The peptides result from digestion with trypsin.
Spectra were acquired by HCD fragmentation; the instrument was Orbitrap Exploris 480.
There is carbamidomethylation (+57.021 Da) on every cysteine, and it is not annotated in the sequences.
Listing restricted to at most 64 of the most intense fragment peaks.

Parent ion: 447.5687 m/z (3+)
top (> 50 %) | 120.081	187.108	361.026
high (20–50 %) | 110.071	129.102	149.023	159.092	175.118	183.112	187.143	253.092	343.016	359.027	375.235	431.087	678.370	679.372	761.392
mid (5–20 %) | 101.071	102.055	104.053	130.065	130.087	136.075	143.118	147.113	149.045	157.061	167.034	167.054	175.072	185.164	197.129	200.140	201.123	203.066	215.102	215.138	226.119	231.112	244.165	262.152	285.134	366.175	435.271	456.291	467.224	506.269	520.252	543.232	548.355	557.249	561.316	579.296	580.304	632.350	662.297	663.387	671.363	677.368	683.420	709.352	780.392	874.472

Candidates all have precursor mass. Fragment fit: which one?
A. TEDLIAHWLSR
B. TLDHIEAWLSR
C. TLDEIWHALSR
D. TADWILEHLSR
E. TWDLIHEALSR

It's B: TLDHIEAWLSR.

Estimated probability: 99%
Peaks accounted for: y(1) +R (175.12) | y(2) +S (262.15) | y(3) +L (375.24) | y(4) +W (561.32) | y(5) +A (632.35) | y(6) +E (761.39) | y(7) +I (874.47) | y(8)++ +H (506.27) | b(2) +TL (215.14) | b(4) +DH (467.22) | b(5) +I (580.30) | b(6) +E (709.35) | b(7) +A (780.39) | b(2)-H2O (197.13) | a(2) (187.14) | int. LDH (366.18) | E immonium (102.06) | H immonium (110.07) | W immonium (159.09)